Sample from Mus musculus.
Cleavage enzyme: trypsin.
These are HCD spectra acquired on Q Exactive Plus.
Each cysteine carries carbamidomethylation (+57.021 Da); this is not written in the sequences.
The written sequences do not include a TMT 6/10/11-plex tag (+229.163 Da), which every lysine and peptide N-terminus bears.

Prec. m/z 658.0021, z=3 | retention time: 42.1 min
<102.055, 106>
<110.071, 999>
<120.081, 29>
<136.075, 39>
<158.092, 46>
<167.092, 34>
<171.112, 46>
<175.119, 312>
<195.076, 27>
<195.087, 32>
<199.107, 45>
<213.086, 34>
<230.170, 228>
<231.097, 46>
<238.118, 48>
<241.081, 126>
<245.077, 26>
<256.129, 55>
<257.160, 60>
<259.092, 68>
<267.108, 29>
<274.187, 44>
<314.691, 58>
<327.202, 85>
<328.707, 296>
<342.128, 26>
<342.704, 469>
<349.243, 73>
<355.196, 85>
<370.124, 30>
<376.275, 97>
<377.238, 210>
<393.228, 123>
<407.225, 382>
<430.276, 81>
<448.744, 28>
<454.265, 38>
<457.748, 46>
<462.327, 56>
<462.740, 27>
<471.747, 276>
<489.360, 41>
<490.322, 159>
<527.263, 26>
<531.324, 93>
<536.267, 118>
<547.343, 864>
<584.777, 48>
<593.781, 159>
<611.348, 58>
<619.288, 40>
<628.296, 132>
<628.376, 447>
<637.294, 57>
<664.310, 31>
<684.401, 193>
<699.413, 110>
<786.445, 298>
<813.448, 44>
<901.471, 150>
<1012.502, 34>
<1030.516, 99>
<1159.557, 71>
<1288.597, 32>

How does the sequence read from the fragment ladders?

The 3+ precursor ion, m/z 658.0021, has neutral mass 1970.984 Da.

y series, read from the C-terminus, beginning at water plus a proton (19.018):
y1 175.119: +156.101 = R
y2 274.187: +99.068 = V
y? 430.276: +156.089 = a mass that would fit R, or G + V
y? 531.324: +101.048 = T
y? 628.376: +97.052 = P
y? 699.413: +71.037 = A
y? 786.445: +87.032 = S
y? 901.471: +115.026 = D
y? 1030.516: +129.045 = E
y? 1159.557: +129.041 = E
y? 1288.597: +129.040 = E
Whole peptide (MH+) minus the last y ion: 683.39 = a stretch that the mass alone does not identify

The b ladder begins at 1.007 (a proton) and is read from the N-terminus:
b1 377.238: +376.231 = F with the terminal +229.16
b2 490.322: +113.084 = L/I
b3 547.343: +57.021 = G
b4 684.401: +137.058 = H
b5 813.448: +129.047 = E

Putting the steps together: FLGHEEEDSAPT[156.089]VR. This is not a full sequence. Each L may be isoleucine.

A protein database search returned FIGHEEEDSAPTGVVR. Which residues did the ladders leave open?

156.089 Da is GV, whose residues add up to 156.090.
Total: 1970.990 Da calculated, 1970.984 Da from the precursor.

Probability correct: 99%
Peak labels: imm. E 102.055 | imm. H 110.071 | imm. F 120.081 | y1-NH3+ 158.092 | int. GH-CO 167.092 | int. IG 171.112 | y1+ 175.119 | int. GH 195.087 | int. PT 199.107 | tag ion 230.170 | int. EE-CO 231.097 | int. SAP-H2O 238.118 | int. EE-H2O 241.081 | int. ED 245.077 | int. SAP 256.129 | y2-NH3+ 257.160 | int. EE 259.092 | int. HE 267.108 | y2+ 274.187 | y6++ 314.691 | b4++ 342.704 | a1+ 349.243 | int. PTGV 355.196 | b1+ 377.238 | b5++ 407.225 | y4+ 430.276 | int. PTGVV 454.265 | a2+ 462.327 | b6-H2O++ 462.740 | b6++ 471.747 | b2+ 490.322 | b7-H2O++ 527.263 | y5+ 531.324 | b7++ 536.267 | b3+ 547.343 | b8-H2O++ 584.777 | b8++ 593.781 | y6-NH3+ 611.348 | b9-H2O++ 628.296 | y6+ 628.376 | b9++ 637.294 | b4+ 684.401 | y7+ 699.413 | y8+ 786.445 | b5+ 813.448 | y9+ 901.471 | y10-H2O+ 1012.502 | y10+ 1030.516 | y11+ 1159.557 | y12+ 1288.597